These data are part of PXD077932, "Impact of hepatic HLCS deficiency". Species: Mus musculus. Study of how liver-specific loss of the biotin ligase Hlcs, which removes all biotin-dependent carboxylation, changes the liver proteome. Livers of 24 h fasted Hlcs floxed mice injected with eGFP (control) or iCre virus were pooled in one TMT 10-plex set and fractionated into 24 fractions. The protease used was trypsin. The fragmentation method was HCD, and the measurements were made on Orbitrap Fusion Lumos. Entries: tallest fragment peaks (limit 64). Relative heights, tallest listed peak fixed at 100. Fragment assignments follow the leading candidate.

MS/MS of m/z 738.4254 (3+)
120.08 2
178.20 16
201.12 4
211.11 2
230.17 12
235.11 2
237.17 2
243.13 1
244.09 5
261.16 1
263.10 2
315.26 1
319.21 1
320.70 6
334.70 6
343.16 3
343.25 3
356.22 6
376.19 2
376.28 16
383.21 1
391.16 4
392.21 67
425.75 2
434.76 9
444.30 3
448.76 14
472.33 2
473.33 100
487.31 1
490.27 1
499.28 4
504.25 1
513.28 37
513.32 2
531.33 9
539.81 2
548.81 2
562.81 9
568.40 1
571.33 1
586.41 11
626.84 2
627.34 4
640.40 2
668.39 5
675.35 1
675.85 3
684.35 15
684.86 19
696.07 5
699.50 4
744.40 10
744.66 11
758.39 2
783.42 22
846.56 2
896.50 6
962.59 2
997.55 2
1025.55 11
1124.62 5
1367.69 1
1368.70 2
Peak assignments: 376.28 (y1); 473.33 (y2); 237.17 (y2^2+); 586.41 (y3); 699.50 (y4); 846.56 (y5); 343.25 (b1); 444.30 (b2); 531.33 (b3); 668.39 (b4); 334.70 (b4^2+); 783.42 (b5); 392.21 (b5^2+); 896.50 (b6); 448.76 (b6^2+); 1025.55 (b7); 513.28 (b7^2+); 1124.62 (b8); 562.81 (b8^2+); 626.84 (b9^2+); 1367.69 (b10); 684.35 (b10^2+); 568.40 (y3-18); 513.32 (b3-18); 383.21 (b5-18^2+); 675.35 (b10-18^2+); 675.85 (b10-17^2+); 315.26 (a1); 640.40 (a4); 997.55 (a7); 235.11 (internal-DF-28); 243.13 (internal-IE); 244.09 (internal-QD); 261.16 (internal-FL); 263.10 (internal-DF); 343.16 (internal-VQD); 376.19 (internal-DFL); 391.16 (internal-QDF); 504.25 (internal-QDFL); 120.08 (imm. F); 230.17 (cleaved tag); 684.86 (b10^2+ iso1); 1368.70 (b10 iso1)
Sequence: [+229.1629]-ITSHDIEVQDFLIPK[+229.1629]
P(correct): 99%
Modified residues: a TMT 6/10/11-plex tag on the N-terminus and a TMT 6/10/11-plex tag on K15
Chemical formula: C96[13C]8H167N21[15N]2O29
Calculated mass: 2212.2509 Da
Precursor error: +1.6 ppm
Bonds covered: 14 of 14
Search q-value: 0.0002
Protein match: Cytochrome P450 2D9 (Cyp2d9, P11714)
Residues: 380-394
Precursor neutral mass: 2212.254 Da